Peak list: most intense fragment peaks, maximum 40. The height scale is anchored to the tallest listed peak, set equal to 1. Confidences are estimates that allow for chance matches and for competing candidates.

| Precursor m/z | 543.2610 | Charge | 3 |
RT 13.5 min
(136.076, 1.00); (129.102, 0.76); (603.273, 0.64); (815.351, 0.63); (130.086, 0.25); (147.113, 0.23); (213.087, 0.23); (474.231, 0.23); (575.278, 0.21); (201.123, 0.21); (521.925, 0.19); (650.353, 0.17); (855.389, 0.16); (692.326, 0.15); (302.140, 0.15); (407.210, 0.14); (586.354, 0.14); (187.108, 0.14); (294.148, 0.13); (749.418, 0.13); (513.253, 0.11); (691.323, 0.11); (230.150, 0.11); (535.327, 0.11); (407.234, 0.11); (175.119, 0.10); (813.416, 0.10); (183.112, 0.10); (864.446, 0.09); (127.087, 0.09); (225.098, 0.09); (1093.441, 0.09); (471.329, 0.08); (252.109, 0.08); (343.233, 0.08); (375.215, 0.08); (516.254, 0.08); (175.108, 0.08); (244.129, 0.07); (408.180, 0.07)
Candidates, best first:
1. TTRDEPDYDKLM[Oxidation]K	0.99
Modified residues: oxidation on M12; Monoisotopic mass: 1626.7559 Da; Cleavages seen: 8 of 12; Protein's organism: Roseburia intestinalis; Precursor neutral mass: 1626.761 Da
Identified fragments: 147.113 y1+, 294.148 y2+, 407.234 y3+, 535.327 y4+, 650.353 y5+, 813.416 y6+, 407.210 y6++, 513.253 y8++, 474.231 b4+, 603.273 b5+, 302.140 b5++, 815.351 b7+, 408.180 b7++, 1093.441 b9+, 129.102 y1-H2O+, 130.086 y1-NH3+, 230.150 y2-CH4SO+, 343.233 y3-CH4SO+, 471.329 y4-CH4SO+, 586.354 y5-CH4SO+, 749.418 y6-CH4SO+, 375.215 y6-CH4SO++, 864.446 y7-CH4SO+, 175.108 a2+, 575.278 a5+, 521.925 precursor-CH4SO+++, 213.087 int PD, 244.129 int DK, 136.076 immonium Y

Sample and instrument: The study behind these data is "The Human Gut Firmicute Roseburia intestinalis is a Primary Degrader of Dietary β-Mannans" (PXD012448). The sample was taken from Roseburia intestinalis L1-82. Protein digestion was performed with trypsin. Acquisition details: instrument Q Exactive, fragmentation HCD.